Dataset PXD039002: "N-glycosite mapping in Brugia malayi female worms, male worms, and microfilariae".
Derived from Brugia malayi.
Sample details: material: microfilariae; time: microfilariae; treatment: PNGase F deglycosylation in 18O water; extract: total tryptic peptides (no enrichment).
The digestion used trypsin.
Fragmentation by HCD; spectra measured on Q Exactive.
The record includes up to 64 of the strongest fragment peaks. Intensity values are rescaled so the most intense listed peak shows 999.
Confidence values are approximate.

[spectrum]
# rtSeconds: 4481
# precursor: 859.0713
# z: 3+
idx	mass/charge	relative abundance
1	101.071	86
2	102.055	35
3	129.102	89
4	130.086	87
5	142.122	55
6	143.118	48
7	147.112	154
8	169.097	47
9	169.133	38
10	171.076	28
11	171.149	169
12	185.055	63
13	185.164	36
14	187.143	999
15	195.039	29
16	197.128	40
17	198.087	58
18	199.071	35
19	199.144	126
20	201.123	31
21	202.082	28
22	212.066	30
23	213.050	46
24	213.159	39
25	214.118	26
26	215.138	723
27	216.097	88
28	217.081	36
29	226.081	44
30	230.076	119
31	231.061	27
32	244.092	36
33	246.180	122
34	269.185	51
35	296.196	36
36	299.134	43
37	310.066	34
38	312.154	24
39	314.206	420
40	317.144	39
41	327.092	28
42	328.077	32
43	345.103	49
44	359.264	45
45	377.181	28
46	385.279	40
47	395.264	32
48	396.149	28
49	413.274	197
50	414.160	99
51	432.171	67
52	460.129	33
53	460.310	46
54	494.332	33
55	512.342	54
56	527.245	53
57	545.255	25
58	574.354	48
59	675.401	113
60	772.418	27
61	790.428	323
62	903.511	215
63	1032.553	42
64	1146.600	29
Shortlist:
1. TIVVVNDDDNDNDNEIDTNTIVK, 0.99
Modified residues: none; Theoretical neutral mass: 2574.1933 Da; Backbone bonds with an ion: 14 of 22; Species: Brugia malayi; Measured neutral mass: 2574.192 Da
Peaks accounted for: 102.055 [imm E], 129.102 [y1-H2O], 130.086 [y1-NH3], 147.112 [y1], 171.149 [int. VV-CO], 185.164 [int. IV-CO], 187.143 [a2], 197.128 [b2-H2O], 198.087 [int. TN-H2O], 199.071 [int. DT-H2O], 199.144 [int. VV], 202.082 [int. ND-CO], 213.159 [int. IV], 214.118 [int. VN], 215.138 [b2], 216.097 [int. TN], 217.081 [int. DT], 226.081 [int. NE-H2O], 230.076 [int. ND], 231.061 [int. DD], 244.092 [int. NE], 246.180 [y2], 296.196 [b3-H2O], 299.134 [int. TNT-H2O], 314.206 [b3], 317.144 [int. TNT], 345.103 [int. NDD], 359.264 [y3], 385.279 [a4], 395.264 [b4-H2O], 413.274 [b4], 432.171 [int. DTNT], 460.129 [int. NDDD], 460.310 [y4], 494.332 [b5-H2O], 512.342 [b5], 574.354 [y5], 675.401 [y6], 772.418 [y7-H2O], 790.428 [y7], 903.511 [y8], 1032.553 [y9], 1146.600 [y10]